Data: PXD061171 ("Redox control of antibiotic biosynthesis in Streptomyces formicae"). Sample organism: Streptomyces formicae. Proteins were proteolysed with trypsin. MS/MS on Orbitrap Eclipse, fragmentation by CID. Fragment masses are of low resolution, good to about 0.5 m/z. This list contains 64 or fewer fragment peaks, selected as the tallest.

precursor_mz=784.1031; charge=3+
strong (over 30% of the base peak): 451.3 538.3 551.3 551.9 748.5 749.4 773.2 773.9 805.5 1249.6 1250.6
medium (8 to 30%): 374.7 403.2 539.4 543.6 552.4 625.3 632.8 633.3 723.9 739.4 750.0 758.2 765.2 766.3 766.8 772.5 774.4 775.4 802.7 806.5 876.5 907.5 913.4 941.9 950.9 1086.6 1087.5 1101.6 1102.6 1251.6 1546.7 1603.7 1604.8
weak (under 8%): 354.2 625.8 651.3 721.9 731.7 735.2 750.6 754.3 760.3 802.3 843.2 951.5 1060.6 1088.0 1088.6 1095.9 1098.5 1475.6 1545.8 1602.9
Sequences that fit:
- (+304.21)-LVYYGGEYPQAGPLSK(+304.21): 99%
Formula: C98[13C]14H170N20[15N]4O30; Calculated monoisotopic mass: 2349.2866 Da; Precursor error: +0.4 ppm; Intensity explained: 53%; Bond coverage: 8 of 15; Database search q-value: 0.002; Source protein: Branched-chain amino acid ABC transporter, amino acid-binding protein (KY5_1964, A0A291Q5U5); Protein's organism: Streptomyces formicae; Termini: one end was not made by the enzyme
Fragment annotation: 374.7 y4++; 403.2 y5++; 451.3 y1+; 538.3 y2+; 539.4 y2+ isotope; 551.3 y8++; 625.3 b8++; 632.8 y9++; 748.5 y4+; 754.3 y12++; 773.9 b11++; 805.5 y5+; 806.5 y5+ isotope; 876.5 y6+; 907.5 b14++; 950.9 b15++; 1086.6 b7+; 1087.5 b7+ isotope; 1101.6 y8+; 1102.6 y8+ isotope; 1249.6 b8+; 1545.8 b11+; 1602.9 b12+